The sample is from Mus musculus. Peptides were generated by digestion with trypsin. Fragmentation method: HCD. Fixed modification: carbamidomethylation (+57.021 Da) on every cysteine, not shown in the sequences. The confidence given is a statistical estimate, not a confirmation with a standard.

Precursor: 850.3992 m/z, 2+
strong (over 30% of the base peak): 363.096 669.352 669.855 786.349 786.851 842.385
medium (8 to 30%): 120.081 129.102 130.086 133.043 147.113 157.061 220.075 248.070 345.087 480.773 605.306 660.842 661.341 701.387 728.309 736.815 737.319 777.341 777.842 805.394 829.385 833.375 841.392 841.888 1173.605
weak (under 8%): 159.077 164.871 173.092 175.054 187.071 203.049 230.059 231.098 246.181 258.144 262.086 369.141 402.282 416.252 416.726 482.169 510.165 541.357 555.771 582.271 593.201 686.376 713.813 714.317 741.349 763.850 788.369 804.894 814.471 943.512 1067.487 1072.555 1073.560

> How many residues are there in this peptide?
Peptide length = 13 residues.

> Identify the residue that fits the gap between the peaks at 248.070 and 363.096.
Here the gap is 115.026, a match for aspartate (D) with its residue mass of 115.027.

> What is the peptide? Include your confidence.
CSDFTEEICRRVK
ID confidence: 0.99

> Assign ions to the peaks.
842.39 p-NH3²⁺ isotope, 669.86 y10²⁺ isotope, 363.10 b3, 669.35 y10²⁺, 841.89 p-NH3²⁺, 133.04 a1, 120.08 imm. F, 345.09 b3-H2O, 248.07 b2, 129.10 y1-H2O, 480.77 y7²⁺, 220.08 a2, 661.34 y10-NH3²⁺ isotope, 147.11 y1, 660.84 y10-NH3²⁺, 841.39 p-H2O²⁺, 1173.61 y9-NH3, 130.09 y1-NH3, 701.39 y5-NH3, 777.34 b12²⁺, 402.28 y3, 943.51 y7-NH3, 482.17 a4, 814.47 y6-NH3, 231.10 int TE, 593.20 b5-H2O, 416.25 y6²⁺, 230.06 b2-H2O, 510.17 b4, 1073.56 y8-NH3 isotope, 541.36 y4-NH3, 1072.56 y8-NH3, 246.18 y2

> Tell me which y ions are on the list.
y1, y2, y3, y6, y7 and y10.

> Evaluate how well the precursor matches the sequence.
The calculated m/z comes out at 850.3982, for an error of +1.2 ppm.

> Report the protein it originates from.
Isocitrate dehydrogenase [NAD] subunit alpha, mitochondrial (Idh3a, Q9D6R2), residues 351 to 363.

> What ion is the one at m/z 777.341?
m/z 777.341 is assigned as b12²⁺, that is, the first 12 residues (CSDFTEEICRRV), charge 2+.